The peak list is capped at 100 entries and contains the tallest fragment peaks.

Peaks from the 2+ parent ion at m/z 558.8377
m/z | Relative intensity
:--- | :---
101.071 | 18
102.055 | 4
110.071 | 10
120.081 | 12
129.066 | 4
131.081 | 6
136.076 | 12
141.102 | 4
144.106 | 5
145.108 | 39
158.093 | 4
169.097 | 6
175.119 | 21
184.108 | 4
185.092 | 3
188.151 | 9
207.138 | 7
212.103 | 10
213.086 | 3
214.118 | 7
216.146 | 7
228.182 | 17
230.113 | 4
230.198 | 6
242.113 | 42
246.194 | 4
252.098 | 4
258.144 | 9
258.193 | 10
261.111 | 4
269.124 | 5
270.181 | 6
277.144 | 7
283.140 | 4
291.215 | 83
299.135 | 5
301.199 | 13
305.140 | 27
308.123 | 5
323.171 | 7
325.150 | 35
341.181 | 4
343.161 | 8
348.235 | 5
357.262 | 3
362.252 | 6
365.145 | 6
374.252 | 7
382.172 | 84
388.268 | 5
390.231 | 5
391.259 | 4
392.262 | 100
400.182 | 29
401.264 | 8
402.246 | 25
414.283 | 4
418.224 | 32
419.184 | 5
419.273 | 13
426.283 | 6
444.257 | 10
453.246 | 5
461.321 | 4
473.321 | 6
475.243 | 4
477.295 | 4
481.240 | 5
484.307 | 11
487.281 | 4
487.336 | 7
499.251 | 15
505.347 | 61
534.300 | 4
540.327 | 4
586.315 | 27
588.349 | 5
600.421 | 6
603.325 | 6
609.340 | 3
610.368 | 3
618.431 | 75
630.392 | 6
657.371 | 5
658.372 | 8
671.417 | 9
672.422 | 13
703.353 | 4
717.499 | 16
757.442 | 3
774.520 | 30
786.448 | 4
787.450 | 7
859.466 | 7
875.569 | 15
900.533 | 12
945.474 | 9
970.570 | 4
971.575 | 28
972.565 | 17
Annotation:
* 291.215 = y(1)
* 392.262 = y(2)
* 505.347 = y(3)
* 618.431 = y(4)
* 717.499 = y(5)
* 774.520 = y(6)
* 875.569 = y(7)
* 242.113 = b(2)
* 343.161 = b(3)
* 400.182 = b(4)
* 499.251 = b(5)
* 374.252 = y(2)-H2O
* 487.336 = y(3)-H2O
* 600.421 = y(4)-H2O
* 325.150 = b(3)-H2O
* 382.172 = b(4)-H2O
* 481.240 = b(5)-H2O
* 214.118 = a(2)
* 212.103 = QT-H2O internal
* 230.113 = QT internal
* 258.144 = TGV internal
* 270.181 = GVL internal
* 101.071 = immonium Q
* 145.108 = whole tag
First choice: (+42.01)-AQTGVLLTK(+144.10)
Reliability: very high
Molecular formula: C47[13C]3H89N12[15N]O15
Calculated mass: 1115.6672 Da
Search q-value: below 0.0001
Organism: Mus musculus
Measured neutral mass: 1115.661 Da
Stretches of unproven order: A1-Q2

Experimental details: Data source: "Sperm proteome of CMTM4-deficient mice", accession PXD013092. The sample was sourced from Mus musculus. Experimental condition: material: sperm; itraq mix: Cmtm4 knockout and wild type. Protein digestion was performed with trypsin. Analysis was carried out on Q Exactive.